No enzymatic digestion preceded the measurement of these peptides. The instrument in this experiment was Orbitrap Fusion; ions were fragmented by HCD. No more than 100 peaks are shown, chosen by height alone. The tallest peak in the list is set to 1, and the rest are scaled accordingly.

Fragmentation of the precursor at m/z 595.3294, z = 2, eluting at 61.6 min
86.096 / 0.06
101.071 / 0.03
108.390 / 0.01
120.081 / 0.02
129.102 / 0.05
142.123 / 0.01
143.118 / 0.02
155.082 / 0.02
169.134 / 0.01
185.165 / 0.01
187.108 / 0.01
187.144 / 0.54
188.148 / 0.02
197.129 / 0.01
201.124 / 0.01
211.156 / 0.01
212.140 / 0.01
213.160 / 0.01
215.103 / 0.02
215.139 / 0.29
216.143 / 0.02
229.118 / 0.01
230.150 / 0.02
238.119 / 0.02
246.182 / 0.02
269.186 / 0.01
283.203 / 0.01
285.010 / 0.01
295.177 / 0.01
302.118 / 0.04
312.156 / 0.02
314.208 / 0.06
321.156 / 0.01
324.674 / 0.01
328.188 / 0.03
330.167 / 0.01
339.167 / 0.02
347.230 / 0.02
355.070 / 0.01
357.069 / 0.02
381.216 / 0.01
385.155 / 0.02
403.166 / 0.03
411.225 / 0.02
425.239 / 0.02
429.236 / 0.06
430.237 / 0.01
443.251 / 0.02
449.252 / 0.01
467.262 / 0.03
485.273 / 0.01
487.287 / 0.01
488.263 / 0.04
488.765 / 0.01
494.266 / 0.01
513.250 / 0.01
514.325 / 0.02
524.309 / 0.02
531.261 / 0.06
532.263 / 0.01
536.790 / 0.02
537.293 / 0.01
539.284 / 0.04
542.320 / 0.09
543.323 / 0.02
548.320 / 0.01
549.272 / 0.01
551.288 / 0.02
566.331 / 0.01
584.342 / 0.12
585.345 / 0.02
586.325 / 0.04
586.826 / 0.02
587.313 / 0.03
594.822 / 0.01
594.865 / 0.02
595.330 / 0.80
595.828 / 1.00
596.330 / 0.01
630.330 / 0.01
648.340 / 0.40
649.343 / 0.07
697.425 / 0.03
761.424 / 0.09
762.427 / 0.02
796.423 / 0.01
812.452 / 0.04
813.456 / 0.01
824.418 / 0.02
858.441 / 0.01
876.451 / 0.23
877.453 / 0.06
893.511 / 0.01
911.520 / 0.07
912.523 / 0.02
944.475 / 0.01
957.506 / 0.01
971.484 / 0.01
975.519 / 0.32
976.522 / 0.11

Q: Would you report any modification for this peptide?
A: Yes, the following: oxidation on M8.

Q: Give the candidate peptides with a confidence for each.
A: {"TLVDLPGM(+15.99)TKV": "99%"}

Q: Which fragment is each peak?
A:
86.096 → immonium L/I
155.082 → internal-PG
185.165 → internal-LV-CO
187.108 → internal-VD-CO
187.144 → a2
188.148 → a2 isotope
197.129 → b2-H2O
201.124 → internal-DL-CO
212.140 → internal-TK-H2O
213.160 → internal-LV
215.103 → internal-VD
215.139 → b2
216.143 → b2 isotope
229.118 → internal-DL
230.150 → internal-TK
246.182 → y2
302.118 → internal-PGM(+15.99)
314.208 → b3
324.674 → y6^2
328.188 → internal-LVD
347.230 → y3
381.216 → y7^2
403.166 → internal-PGM(+15.99)T
411.225 → b4-H2O
425.239 → internal-VDLP
429.236 → b4
430.237 → b4 isotope
487.287 → y5-CH4SO
488.263 → y9^2
488.765 → y9^2 isotope
494.266 → y4
514.325 → a5
524.309 → b5-H2O
531.261 → internal-PGM(+15.99)TK
532.263 → internal-PGM(+15.99)TK isotope
536.790 → b10^2
537.293 → b10^2 isotope
542.320 → b5
543.323 → b5 isotope
551.288 → y5
584.342 → y6-CH4SO
585.345 → y6-CH4SO isotope
586.325 → prec-H2O^2
586.826 → prec-H2O^2 isotope
595.330 → prec^2
595.828 → prec^2 isotope
596.330 → prec^2 2nd isotope
630.330 → y6-H2O
648.340 → y6
649.343 → y6 isotope
697.425 → y7-CH4SO
761.424 → y7
762.427 → y7 isotope
812.452 → y8-CH4SO
813.456 → y8-CH4SO isotope
858.441 → y8-H2O
876.451 → y8
877.453 → y8 isotope
911.520 → y9-CH4SO
912.523 → y9-CH4SO isotope
944.475 → b9
957.506 → y9-H2O
975.519 → y9
976.522 → y9 isotope